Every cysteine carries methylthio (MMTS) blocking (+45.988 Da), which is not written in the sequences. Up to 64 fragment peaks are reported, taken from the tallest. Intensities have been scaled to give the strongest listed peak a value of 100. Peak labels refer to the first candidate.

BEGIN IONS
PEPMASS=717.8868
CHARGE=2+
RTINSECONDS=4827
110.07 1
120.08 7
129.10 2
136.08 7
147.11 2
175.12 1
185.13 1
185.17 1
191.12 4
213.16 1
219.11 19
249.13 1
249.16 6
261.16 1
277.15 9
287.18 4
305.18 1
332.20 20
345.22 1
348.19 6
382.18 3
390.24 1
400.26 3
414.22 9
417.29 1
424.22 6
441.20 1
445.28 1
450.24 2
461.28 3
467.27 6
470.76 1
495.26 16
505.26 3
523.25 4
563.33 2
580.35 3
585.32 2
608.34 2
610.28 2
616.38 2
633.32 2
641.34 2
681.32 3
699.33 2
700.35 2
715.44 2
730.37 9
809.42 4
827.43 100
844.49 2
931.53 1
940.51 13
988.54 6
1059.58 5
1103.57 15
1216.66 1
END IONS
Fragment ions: 147.11 y1, 305.18 y3, 505.26 y5, 633.32 y6, 730.37 y7, 827.43 y8, 414.22 y8^2+, 940.51 y9, 470.76 y9^2+, 1103.57 y10, 1216.66 y11, 219.11 b2, 332.20 b3, 495.26 b4, 608.34 b5, 129.10 y1-H2O, 809.42 y8-H2O, 191.12 a2, 467.27 a4, 185.13 internal-AI, 249.16 internal-IY-CO, 277.15 internal-IY, 348.19 internal-AIY, 390.24 internal-IYL, 461.28 internal-AIYL, 523.25 internal-PPQAE, 610.28 internal-PPQAES, 120.08 imm. F, 136.08 imm. Y
First choice: FAIYLPPQAESAK
Confidence: 0.99
Mods: none | Elemental formula: C68H103N15O19 | Precursor mass error: +2.5 ppm | Share of listed intensity explained: 81% | Bond coverage: 9 of 12 | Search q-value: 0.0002 | From protein: S-formylglutathione hydrolase (Esd, B0BNE5) | Taxon: Rattus norvegicus | Neutral mass: 1433.759 Da | Residues whose order the peaks leave open: F1-A2, A9-E10, S11-A12

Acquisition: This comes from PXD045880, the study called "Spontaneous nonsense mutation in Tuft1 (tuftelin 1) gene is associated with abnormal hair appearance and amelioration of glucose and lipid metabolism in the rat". Source species: Rattus norvegicus. Sample details: strain: BXH6 recombinant inbred; material: liver; genotype: wild type. Digestion was done with trypsin. Mass spectrometer: Orbitrap Exploris 480. Fragmentation method: HCD.